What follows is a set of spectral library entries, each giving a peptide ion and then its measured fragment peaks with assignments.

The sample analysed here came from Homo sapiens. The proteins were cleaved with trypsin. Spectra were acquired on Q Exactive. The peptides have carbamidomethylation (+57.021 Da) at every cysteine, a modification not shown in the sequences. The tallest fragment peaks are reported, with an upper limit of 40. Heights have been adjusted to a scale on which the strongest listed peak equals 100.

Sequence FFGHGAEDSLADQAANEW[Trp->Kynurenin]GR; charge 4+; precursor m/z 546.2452
101.072 37 imm(Q)
102.055 15 imm(E)
110.072 5 imm(H)
115.087 5 AA-CO internal
120.081 100 imm(F)
129.066 10 GA internal
129.103 21
133.061 23
136.075 16
143.081 9 AA internal
143.118 8
147.113 11
173.092 8
173.128 12 SL-CO internal
175.119 14 y1
186.087 4 AN internal
187.072 24 AD internal
187.107 8
201.123 10 SL internal
226.082 9
232.141 15 y2
244.093 23 DQ internal
244.167 4
267.148 12 a2
305.755 7
315.128 10 ADQ internal
405.187 7 y3-NH3
422.214 23 y3
551.255 22 y4
648.276 16 y5-NH3
665.301 58 y5
719.312 13 y6-NH3
736.335 45 y6
790.349 4 y7-NH3
807.374 22 y7
861.355 8 b8
930.371 15 b9-H2O
948.390 21 b9
1043.444 4
1061.465 8 b10
Confidence in the match: 0.90